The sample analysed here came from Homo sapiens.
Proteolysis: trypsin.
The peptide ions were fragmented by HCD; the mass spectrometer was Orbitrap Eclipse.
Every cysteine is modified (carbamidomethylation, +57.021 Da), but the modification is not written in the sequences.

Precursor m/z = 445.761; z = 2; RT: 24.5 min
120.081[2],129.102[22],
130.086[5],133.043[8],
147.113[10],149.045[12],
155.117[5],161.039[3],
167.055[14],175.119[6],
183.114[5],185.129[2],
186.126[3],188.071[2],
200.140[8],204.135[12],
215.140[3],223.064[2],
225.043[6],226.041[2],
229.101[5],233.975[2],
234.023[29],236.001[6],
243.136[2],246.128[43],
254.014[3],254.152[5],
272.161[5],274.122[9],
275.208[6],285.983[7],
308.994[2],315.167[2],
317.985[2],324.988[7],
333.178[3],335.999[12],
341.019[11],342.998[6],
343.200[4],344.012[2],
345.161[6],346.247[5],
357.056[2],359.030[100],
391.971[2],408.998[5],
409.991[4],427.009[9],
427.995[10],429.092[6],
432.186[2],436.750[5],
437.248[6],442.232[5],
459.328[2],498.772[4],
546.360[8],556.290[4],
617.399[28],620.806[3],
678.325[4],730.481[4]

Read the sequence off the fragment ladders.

The uncharged mass of the precursor at m/z 445.761 (2+) is 889.507 Da.

Start at 19.018 (water plus a proton) and follow the y series from the C-terminus:
y1 147.113: +128.095 = K
y2 275.208: +128.095 = K
y3 346.247: +71.039 = A
y4 459.328: +113.081 = L/I
y5 546.360: +87.032 = S
y6 617.399: +71.039 = A
y7 730.481: +113.082 = L/I
Remaining mass between the last y ion and MH+: 160.03 = C(+57.02)

b ladder, read from the N-terminal end, beginning with a proton (1.007):
b2 274.122: +273.115 = a gap consistent with C(+57.02) + L/I, or S + W
b3 345.161: +71.039 = A
b4 432.186: +87.025 = S

Sequence matched: CLASIAKK (theoretical mass 889.506 Da). Caveat: nothing in these steps tells L from I.

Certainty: 99%
Fragment assignments: 147.113 y_1 | 275.208 y_2 | 346.247 y_3 | 459.328 y_4 | 546.360 y_5 | 617.399 y_6 | 730.481 y_7 | 274.122 b_2 | 345.161 b_3 | 432.186 b_4 | 129.102 y_1-18 | 130.086 y_1-17 | 133.043 a_1 | 246.128 a_2 | 436.750 precursor-18(2+) | 437.248 precursor-17(2+) | 254.152 internal LAS-18 | 272.161 internal LAS | 343.200 internal ASIA